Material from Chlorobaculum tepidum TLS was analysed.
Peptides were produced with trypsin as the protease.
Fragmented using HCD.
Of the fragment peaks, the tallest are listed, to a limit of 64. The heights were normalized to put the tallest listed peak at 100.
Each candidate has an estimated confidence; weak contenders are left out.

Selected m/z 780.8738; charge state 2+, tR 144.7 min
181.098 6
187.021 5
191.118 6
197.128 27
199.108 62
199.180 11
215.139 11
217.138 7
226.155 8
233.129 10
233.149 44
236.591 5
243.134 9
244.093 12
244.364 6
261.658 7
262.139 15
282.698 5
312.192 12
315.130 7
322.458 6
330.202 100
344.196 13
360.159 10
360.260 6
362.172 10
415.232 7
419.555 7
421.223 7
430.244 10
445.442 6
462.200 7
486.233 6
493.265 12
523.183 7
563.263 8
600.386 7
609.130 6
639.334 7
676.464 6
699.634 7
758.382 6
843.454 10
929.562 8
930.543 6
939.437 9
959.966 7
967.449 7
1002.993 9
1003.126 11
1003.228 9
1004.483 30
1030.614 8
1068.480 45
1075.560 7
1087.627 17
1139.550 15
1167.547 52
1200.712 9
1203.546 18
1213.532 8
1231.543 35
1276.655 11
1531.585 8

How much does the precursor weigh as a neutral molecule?
That works out to 1559.733 Da: (m/z − 1.00728) × 2.

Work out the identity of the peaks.
215.14 [y2-H2O]; 226.16 [b2]; 233.15 [y2]; 312.19 [y3-H2O]; 330.20 [y3]; 362.17 [internal YPT]; 430.24 [b4]; 493.27 [y4]; 563.26 [internal PGFFN]; 939.44 [b8]; 1004.48 [b9-CH4SO]; 1068.48 [b9]; 1167.55 [b10-CH4SO]; 1203.55 [a10]; 1213.53 [b10-H2O]; 1231.54 [b10]

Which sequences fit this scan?
KPGFFNM[Oxidation]TEYPTL
Chance of being right: 99%